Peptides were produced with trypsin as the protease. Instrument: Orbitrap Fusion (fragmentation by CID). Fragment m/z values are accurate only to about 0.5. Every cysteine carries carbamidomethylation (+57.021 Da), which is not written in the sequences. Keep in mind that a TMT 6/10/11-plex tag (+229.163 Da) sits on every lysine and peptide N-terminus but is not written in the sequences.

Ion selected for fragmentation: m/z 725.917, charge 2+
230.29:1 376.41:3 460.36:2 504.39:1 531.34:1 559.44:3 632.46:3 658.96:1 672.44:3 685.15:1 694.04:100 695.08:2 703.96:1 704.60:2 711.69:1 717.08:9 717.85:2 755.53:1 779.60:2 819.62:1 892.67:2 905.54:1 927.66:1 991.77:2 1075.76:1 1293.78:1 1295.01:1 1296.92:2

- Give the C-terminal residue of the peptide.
  K = lysine.

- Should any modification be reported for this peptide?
  Yes, it has oxidation on M5.

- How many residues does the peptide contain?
  It contains 9 residues.

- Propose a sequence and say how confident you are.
  * TEVLM[+15.9949]GAQK [99%]

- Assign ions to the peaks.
  717.08 = p-18^2+ | 376.41 = y1 | 672.44 = b4 | 559.44 = b3 | 632.46 = y4 | 460.36 = b2 | 892.67 = y6 | 819.62 = b5

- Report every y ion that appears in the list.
  y1, y4 and y6.

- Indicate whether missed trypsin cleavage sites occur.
  None were missed.